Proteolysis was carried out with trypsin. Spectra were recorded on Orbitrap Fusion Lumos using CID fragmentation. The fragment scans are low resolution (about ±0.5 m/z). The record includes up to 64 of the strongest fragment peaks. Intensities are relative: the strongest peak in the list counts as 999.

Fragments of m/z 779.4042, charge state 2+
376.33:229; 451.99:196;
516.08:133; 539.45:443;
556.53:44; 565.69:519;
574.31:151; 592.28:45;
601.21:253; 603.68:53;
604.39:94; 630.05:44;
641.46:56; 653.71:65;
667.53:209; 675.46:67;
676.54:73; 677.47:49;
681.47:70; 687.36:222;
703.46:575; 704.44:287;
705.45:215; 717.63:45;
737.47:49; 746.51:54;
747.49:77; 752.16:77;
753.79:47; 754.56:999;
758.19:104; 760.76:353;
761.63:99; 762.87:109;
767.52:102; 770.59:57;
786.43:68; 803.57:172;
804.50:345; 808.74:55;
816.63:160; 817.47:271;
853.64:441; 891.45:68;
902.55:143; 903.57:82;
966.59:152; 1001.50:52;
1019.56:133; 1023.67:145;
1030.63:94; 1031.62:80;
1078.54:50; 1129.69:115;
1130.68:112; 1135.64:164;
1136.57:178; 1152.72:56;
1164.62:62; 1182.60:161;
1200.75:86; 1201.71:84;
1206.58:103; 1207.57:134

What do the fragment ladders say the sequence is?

At charge 2+, a precursor m/z of 779.4042 gives a neutral mass of 1556.794 Da.

Series: y; read from: C-terminus; start: water plus a proton (19.018):
y1 376.33: +357.31 = K(+229.16)
y2 539.45: +163.12 = Y
y3 667.53: +128.08 = Q
y4 754.56: +87.03 = S
y5 853.64: +99.08 = V
y6 966.59: +112.95 = L/I
y7 1023.67: +57.08 = G
y8 1152.72: +129.05 = E
Last y ion to MH+: 405.08 = an unresolved gap

Start at 1.007 (a proton) and follow the b series from the N-terminus:
b ion 592.28: +591.27 = an unresolved gap
b ion 804.50: +212.22 = a gap (could be D + P, or L/I + V, in either order)
b ion 891.45: +86.95 = S
b ion 1019.56: +128.11 = Q
b ion 1182.60: +163.04 = Y
Gap between the last b ion and the whole peptide (MH+, less water): 357.19 = K(+229.16)

Result: <405.08>EGLVSQYK[+229.1629], incomplete where a mass is shown. Each L may be isoleucine.

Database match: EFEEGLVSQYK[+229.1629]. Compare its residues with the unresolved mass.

405.08 = EFE (calculated 405.154)
Total: 1556.793 Da calculated, 1556.794 Da from the precursor.

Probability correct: 0.99
Ions assigned:
- y(1), 376.33
- y(2), 539.45
- b(5)-18, 574.31
- b(5), 592.28
- y(9)^2, 641.46
- y(3), 667.53
- b(6)-18, 687.36
- y(4)-17, 737.47
- y(4), 754.56
- precursor-18^2, 770.59
- b(7)-18, 786.43
- b(7), 804.50
- y(5), 853.64
- b(8), 891.45
- y(6), 966.59
- b(9)-18, 1001.50
- b(9), 1019.56
- y(7), 1023.67
- y(8), 1152.72
- b(10)-18, 1164.62
- b(10), 1182.60